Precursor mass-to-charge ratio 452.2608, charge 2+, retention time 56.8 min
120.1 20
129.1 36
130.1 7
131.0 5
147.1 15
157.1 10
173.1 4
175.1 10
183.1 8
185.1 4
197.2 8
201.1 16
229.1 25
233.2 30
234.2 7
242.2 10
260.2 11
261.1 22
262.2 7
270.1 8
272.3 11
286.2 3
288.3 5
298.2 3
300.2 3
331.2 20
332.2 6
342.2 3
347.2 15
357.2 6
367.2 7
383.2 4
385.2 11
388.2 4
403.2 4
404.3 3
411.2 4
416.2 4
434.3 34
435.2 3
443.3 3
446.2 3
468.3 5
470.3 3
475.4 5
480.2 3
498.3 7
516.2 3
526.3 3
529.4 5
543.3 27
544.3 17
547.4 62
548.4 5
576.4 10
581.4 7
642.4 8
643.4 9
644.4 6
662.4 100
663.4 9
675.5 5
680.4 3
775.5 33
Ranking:
* GALDLSSLK (0.99)
Formula: C39H70N10O14
Calculated mass: 902.5073 Da
Precursor error: -0.3 ppm
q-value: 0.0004
Peaks accounted for: 147.1 = y1+; 260.2 = y2+; 347.2 = y3+; 434.3 = y4+; 547.4 = y5+; 662.4 = y6+; 775.5 = y7+; 388.2 = y7++; 129.1 = b2+; 242.2 = b3+; 357.2 = b4+; 470.3 = b5+; 416.2 = y4-H2O+; 443.3 = prec-H2O++; 435.2 = y4+ iso1; 548.4 = y5+ iso1; 663.4 = y6+ iso1

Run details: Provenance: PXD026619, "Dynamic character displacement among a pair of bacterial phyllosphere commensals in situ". Species in the dataset: Rhizobium sp. Leaf68 and Sphingomonas sp. Leaf257. Enzyme used for proteolysis: trypsin. The measurements used Orbitrap Fusion as the mass spectrometer and HCD for fragmentation. The fragment scans are low resolution (about ±0.5 m/z).